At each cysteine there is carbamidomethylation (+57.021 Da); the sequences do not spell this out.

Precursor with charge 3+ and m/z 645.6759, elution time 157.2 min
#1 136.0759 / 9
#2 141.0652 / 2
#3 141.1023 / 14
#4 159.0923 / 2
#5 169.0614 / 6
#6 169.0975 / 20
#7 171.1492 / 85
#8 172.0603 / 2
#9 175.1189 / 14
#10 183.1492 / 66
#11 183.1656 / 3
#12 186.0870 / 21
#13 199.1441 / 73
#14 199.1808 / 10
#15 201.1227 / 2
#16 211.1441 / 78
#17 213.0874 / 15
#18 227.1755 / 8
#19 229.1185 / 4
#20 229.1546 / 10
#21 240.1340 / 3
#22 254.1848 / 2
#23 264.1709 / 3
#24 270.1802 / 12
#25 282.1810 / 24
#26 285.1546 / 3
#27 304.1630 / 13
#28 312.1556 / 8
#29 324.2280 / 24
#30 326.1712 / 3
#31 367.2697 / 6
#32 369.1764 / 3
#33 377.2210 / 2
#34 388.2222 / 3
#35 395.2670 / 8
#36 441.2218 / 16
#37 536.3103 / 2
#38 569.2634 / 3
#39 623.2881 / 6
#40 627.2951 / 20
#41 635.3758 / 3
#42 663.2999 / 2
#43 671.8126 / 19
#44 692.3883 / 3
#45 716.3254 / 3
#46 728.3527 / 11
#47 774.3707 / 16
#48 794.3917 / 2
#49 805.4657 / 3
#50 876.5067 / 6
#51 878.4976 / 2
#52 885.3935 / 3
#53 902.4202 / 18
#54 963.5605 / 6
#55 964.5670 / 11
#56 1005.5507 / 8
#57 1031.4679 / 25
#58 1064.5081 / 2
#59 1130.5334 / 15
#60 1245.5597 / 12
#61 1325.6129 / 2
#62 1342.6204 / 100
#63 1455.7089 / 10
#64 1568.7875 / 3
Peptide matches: {"VVAPILPDVEQFWHER": "99%"}
Mods: none
Elemental formula: C91H135N23O24
Theoretical neutral mass: 1934.0050 Da
Explained intensity: 86%
Bond coverage: 14 of 15
Protein: G-protein coupled receptor 151 protein (Gpr151, Q7TSN6)
Protein positions: 382-397
Organism: Mus musculus
Residues whose order the peaks leave open: none
Marked peaks:
#1 136.0759 / 9 = n/a
#2 141.0652 / 2 = n/a
#3 141.1023 / 14 = internal AP-CO
#4 159.0923 / 2 = immonium W
#5 169.0614 / 6 = n/a
#6 169.0975 / 20 = internal AP
#7 171.1492 / 85 = a2
#8 172.0603 / 2 = n/a
#9 175.1189 / 14 = y1
#10 183.1492 / 66 = internal PI-CO
#11 183.1656 / 3 = n/a
#12 186.0870 / 21 = n/a
#13 199.1441 / 73 = b2
#14 199.1808 / 10 = internal IL-CO
#15 201.1227 / 2 = internal VE-CO
#16 211.1441 / 78 = internal PI
#17 213.0874 / 15 = internal PD
#18 227.1755 / 8 = internal IL
#19 229.1185 / 4 = internal VE
#20 229.1546 / 10 = n/a
#21 240.1340 / 3 = n/a
#22 254.1848 / 2 = n/a
#23 264.1709 / 3 = n/a
#24 270.1802 / 12 = b3
#25 282.1810 / 24 = internal API
#26 285.1546 / 3 = n/a
#27 304.1630 / 13 = y2
#28 312.1556 / 8 = internal PDV
#29 324.2280 / 24 = internal PIL
#30 326.1712 / 3 = internal LPD
#31 367.2697 / 6 = n/a
#32 369.1764 / 3 = n/a
#33 377.2210 / 2 = n/a
#34 388.2222 / 3 = n/a
#35 395.2670 / 8 = internal APIL
#36 441.2218 / 16 = y3
#37 536.3103 / 2 = internal PILPD
#38 569.2634 / 3 = n/a
#39 623.2881 / 6 = y9^2
#40 627.2951 / 20 = y4
#41 635.3758 / 3 = internal PILPDV
#42 663.2999 / 2 = y10-NH3^2
#43 671.8126 / 19 = y10^2
#44 692.3883 / 3 = n/a
#45 716.3254 / 3 = internal PDVEQF
#46 728.3527 / 11 = y11^2
#47 774.3707 / 16 = y5
#48 794.3917 / 2 = n/a
#49 805.4657 / 3 = n/a
#50 876.5067 / 6 = n/a
#51 878.4976 / 2 = n/a
#52 885.3935 / 3 = y6-NH3
#53 902.4202 / 18 = y6
#54 963.5605 / 6 = n/a
#55 964.5670 / 11 = n/a
#56 1005.5507 / 8 = n/a
#57 1031.4679 / 25 = y7
#58 1064.5081 / 2 = n/a
#59 1130.5334 / 15 = y8
#60 1245.5597 / 12 = y9
#61 1325.6129 / 2 = y10-NH3
#62 1342.6204 / 100 = y10
#63 1455.7089 / 10 = y11
#64 1568.7875 / 3 = y12

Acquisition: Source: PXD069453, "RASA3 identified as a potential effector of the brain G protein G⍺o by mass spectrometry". Taxon: Mus musculus. The sample: material: whole brain lysate immunoprecipitate; treatment: anti-Gαo IP, GTPγS; dose: 100 µM nucleotide; extract: gel plug in-gel tryptic digest. The proteins underwent trypsin digestion. The peptides were measured on Q Exactive Plus.